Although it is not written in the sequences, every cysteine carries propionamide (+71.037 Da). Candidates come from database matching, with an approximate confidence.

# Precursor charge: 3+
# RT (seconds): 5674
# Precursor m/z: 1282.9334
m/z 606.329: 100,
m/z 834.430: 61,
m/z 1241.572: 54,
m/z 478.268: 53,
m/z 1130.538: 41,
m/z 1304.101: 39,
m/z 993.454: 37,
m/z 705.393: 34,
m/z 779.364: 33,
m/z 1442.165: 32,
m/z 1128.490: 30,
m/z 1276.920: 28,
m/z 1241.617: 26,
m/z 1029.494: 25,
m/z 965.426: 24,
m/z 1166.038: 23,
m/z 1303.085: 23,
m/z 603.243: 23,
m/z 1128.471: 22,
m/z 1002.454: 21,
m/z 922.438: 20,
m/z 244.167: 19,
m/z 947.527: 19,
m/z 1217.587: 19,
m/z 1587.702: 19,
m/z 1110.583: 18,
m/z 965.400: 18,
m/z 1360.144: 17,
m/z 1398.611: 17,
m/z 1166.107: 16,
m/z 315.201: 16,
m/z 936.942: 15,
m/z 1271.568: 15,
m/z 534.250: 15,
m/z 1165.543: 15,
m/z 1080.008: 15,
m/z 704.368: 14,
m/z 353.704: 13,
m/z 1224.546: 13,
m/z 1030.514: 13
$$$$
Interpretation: SIQYTDAGEYICTASNTIGQDSQSMYLEVQYAPK as its M+1 isotope
Estimated confidence: 0.50
Lower-ranked matches: SIQYTDAGEYICTASN[+0.9840]TIGQDSQSMYLEVQYAPK (0.30); something else (0.20)
Taxon: Homo sapiens
Precursor neutral mass: 3845.778 Da (M+1 peak)
Peaks accounted for, taking the likeliest candidate: y(2) at 244.167; y(3) at 315.201; y(4) at 478.268; y(5) at 606.329; y(6) at 705.393; b(7) at 779.364; y(7) at 834.430; y(16)^2 at 922.438; y(8) at 947.527; b(9) at 965.426; y(18)^2 at 1029.494; y(9) at 1110.583; b(10) at 1128.490; y(21)^2 at 1165.543; y(21)^2 13C at 1166.038; b(11)-NH3 at 1224.546; b(11) at 1241.572; y(10) at 1241.617; parent-NH3^3 at 1276.920; y(23)^2 at 1303.085; b(12)-NH3 at 1398.611; b(14) at 1587.702

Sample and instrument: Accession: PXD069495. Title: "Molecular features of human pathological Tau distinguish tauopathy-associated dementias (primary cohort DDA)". Sample origin: Homo sapiens. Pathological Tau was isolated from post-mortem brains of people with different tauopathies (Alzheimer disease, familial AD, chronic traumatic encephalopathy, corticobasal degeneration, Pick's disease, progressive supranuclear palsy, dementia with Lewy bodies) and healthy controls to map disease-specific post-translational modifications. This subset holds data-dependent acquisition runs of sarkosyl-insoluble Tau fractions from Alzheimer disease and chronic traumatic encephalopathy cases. Experimental condition: material: cerebral cortex; clinical group: chronic traumatic encephalopathy; extract: sarkosyl-insoluble fraction. Enzyme used for proteolysis: trypsin. Spectra were acquired on timsTOF Pro.